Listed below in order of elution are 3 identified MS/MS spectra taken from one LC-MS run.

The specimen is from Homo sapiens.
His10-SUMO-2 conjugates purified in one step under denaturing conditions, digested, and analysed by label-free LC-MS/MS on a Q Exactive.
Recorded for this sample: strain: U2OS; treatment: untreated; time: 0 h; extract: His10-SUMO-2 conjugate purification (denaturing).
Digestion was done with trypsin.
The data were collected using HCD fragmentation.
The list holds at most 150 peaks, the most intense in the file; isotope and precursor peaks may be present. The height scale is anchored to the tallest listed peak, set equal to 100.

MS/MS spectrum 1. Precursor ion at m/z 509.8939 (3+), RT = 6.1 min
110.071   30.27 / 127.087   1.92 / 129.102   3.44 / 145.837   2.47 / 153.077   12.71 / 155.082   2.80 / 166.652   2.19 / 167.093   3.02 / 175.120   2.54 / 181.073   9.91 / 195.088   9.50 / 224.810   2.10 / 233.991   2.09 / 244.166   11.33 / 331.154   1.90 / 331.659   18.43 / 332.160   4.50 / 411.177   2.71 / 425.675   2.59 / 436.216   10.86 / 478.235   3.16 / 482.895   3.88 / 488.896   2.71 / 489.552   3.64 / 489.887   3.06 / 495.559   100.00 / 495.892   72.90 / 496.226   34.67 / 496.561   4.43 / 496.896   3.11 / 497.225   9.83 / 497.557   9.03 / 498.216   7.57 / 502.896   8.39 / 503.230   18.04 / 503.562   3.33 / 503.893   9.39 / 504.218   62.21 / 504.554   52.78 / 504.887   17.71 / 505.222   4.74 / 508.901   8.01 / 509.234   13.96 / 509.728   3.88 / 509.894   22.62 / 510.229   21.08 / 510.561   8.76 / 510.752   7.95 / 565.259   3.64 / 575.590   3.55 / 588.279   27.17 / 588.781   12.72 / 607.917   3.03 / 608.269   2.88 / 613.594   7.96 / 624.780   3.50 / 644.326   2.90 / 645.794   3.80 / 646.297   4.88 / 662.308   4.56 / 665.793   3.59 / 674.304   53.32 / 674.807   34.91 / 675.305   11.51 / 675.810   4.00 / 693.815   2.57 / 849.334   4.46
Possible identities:
1. (carb)-HGDGYRHPESSSR - 0.99
Elemental formula: C61H90N24O23
Error: -0.8 ppm
Backbone bonds with an ion: 8 of 12
Measured neutral mass: 1526.660 Da
What each peak is:
| m/z | ion |
|---|---|
| 175.120 | y1 |
| 436.216 | y4 |
| 565.259 | y5 |
| 662.308 | y6 |
| 331.659 | y6²⁺ |
| 478.235 | y8²⁺ |
| 588.279 | y10²⁺ |
| 645.794 | y11²⁺ |
| 674.304 | y12²⁺ |
| 181.073 | b1 |
| 665.793 | y12-NH3²⁺ |
| 849.334 | b7-NH3 |
| 153.077 | a1 |
| 503.893 | p-H2O³⁺ |
| 504.218 | p-NH3³⁺ |
| 509.894 | p³⁺ |
| 110.071 | imm. H |
| 332.160 | y6²⁺+i |
| 504.554 | p-NH3³⁺+i |
| 504.887 | p-NH3³⁺+2i |
| 505.222 | p-NH3³⁺+3i |
| 510.229 | p³⁺+i |
| 510.561 | p³⁺+2i |
| 588.781 | y10²⁺+i |
| 646.297 | y11²⁺+i |
| 674.807 | y12²⁺+i |
| 675.305 | y12²⁺+2i |
| 675.810 | y12²⁺+3i |

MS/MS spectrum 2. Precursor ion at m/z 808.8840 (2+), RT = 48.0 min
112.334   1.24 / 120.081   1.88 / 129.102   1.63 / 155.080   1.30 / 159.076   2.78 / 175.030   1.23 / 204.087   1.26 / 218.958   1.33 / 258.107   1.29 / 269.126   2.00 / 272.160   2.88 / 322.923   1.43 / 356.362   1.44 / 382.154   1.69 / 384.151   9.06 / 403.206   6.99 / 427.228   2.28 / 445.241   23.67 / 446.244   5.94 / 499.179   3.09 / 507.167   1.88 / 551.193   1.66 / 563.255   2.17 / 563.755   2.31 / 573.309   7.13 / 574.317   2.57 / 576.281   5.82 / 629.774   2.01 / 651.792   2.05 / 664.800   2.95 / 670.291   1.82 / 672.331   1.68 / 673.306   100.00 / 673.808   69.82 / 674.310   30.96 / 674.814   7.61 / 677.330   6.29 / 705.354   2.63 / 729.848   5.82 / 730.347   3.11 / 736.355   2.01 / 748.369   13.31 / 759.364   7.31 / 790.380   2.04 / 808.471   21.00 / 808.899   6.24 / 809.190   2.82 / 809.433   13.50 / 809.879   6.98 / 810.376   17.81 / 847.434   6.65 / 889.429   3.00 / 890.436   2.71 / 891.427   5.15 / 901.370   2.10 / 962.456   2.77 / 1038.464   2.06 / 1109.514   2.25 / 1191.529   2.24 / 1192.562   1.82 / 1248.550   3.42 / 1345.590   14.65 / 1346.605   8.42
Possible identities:
1. TGLPGNDDVATMPSGGK - 0.99
Elemental formula: C66H109N19O26S
Error: +1.4 ppm
Backbone bonds with an ion: 10 of 16
Measured neutral mass: 1615.753 Da
What each peak is:
| m/z | ion |
|---|---|
| 445.241 | y5 |
| 576.281 | y6 |
| 677.330 | y7 |
| 748.369 | y8 |
| 847.434 | y9 |
| 962.456 | y10 |
| 1191.529 | y12 |
| 1248.550 | y13 |
| 673.306 | y14²⁺ |
| 729.848 | y15²⁺ |
| 159.076 | b2 |
| 272.160 | b3 |
| 129.102 | y1-H2O |
| 427.228 | y5-H2O |
| 155.080 | int PG |
| 269.126 | int PGN |
| 384.151 | int PGND |
| 499.179 | int PGNDD |
| 446.244 | y5+i |
| 673.808 | y14²⁺+i |
| 674.310 | y14²⁺+2i |
| 674.814 | y14²⁺+3i |
| 730.347 | y15²⁺+i |

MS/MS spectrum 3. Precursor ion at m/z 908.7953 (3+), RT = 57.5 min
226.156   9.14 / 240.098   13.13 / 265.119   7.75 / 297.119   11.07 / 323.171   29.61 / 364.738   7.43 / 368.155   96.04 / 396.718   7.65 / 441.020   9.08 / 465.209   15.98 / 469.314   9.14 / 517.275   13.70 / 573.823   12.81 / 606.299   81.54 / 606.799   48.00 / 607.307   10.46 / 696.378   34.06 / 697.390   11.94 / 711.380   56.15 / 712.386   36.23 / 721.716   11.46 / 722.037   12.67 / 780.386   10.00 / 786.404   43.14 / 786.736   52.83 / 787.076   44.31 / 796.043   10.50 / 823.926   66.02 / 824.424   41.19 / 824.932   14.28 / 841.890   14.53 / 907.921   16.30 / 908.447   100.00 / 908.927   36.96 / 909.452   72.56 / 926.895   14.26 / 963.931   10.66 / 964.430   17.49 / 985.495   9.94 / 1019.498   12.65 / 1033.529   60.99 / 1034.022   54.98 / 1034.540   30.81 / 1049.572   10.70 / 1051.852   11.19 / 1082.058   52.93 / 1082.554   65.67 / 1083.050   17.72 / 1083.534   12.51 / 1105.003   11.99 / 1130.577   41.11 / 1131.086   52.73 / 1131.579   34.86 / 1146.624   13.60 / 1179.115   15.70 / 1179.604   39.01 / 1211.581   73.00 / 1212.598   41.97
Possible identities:
1. (pyro)-QQQPPPPPPQPPQIPEGSADGEPKPK - 0.90
Elemental formula: C122H186N32O39
Error: +3.1 ppm
Backbone bonds with an ion: 9 of 25
Measured neutral mass: 2723.364 Da
What each peak is:
| m/z | ion |
|---|---|
| 469.314 | y4 |
| 985.495 | y10 |
| 1211.581 | y12 |
| 606.299 | y12²⁺ |
| 823.926 | y16²⁺ |
| 1033.529 | y20²⁺ |
| 1082.058 | y21²⁺ |
| 1130.577 | y22²⁺ |
| 1179.115 | y23²⁺ |
| 786.404 | y23³⁺ |
| 240.098 | b2 |
| 368.155 | b3 |
| 465.209 | b4 |
| 226.156 | y2-H2O |
| 323.171 | int QPP |
| 517.275 | int PPPPQ |
| 606.799 | y12²⁺+i |
| 786.736 | y23³⁺+i |
| 787.076 | y23³⁺+2i |
| 824.424 | y16²⁺+i |
| 824.932 | y16²⁺+2i |
| 1034.022 | y20²⁺+i |
| 1082.554 | y21²⁺+i |
| 1083.050 | y21²⁺+2i |
| 1131.086 | y22²⁺+i |
| 1131.579 | y22²⁺+2i |